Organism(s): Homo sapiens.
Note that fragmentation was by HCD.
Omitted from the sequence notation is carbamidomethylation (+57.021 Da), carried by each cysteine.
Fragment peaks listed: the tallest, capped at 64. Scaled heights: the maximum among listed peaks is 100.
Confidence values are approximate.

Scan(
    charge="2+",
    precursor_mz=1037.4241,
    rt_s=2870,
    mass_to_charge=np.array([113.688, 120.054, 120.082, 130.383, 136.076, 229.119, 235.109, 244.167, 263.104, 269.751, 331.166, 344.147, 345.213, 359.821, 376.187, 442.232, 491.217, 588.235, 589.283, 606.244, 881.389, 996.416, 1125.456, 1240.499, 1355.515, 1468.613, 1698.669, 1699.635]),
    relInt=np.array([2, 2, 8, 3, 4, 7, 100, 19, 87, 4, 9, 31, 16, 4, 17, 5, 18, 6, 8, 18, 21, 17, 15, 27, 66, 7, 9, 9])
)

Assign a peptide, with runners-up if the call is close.
DFLDDLDDEDYEEDTPK
Match confidence: very strong
Competing matches: -

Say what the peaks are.
ion	m/z
Imm-F	120.082
Imm-Y	136.076
int(LD)	229.119
a2	235.109
y2	244.167
b2	263.104
int(LDD)	344.147
y3	345.213
b3	376.187
y4-H2O	442.232
b4	491.217
b5-H2O	588.235
y5	589.283
b5	606.244
y7	881.389
y8	996.416
y9	1125.456
y10	1240.499
y11	1355.515
y12	1468.613
y14	1698.669

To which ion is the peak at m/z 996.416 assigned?
The identity of the m/z 996.416 peak is y8: the last 8 residues (DYEEDTPK), charge 1+.

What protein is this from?
Zinc finger protein ubi-d4 (DPF2, Q92785), residues 162 to 178.

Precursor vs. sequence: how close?
The error is +5.5 ppm, given a calculated m/z of 1037.4184.

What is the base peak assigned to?
At m/z 235.109: a2, corresponding to the first 2 residues (DF), charge 1+, minus CO.